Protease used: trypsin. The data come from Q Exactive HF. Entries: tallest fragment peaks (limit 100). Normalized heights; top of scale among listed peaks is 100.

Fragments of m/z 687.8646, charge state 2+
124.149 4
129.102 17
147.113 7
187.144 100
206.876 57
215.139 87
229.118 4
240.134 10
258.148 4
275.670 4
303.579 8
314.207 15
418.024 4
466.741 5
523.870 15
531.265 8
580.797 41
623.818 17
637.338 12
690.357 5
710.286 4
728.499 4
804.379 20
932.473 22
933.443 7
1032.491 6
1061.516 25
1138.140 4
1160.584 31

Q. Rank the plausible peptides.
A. TLVEKDERQEK - firm

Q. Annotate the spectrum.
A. 187.144 is a_2, 215.139 is b_2, 580.797 is y_9^2, 1160.584 is y_9, 1061.516 is y_8, 932.473 is y_7, 804.379 is y_6, 129.102 is y_1-18, 314.207 is b_3, 637.338 is y_10^2, 531.265 is y_8^2, 147.113 is y_1, 466.741 is y_7^2, 258.148 is y_2-18, 229.118 is VE internal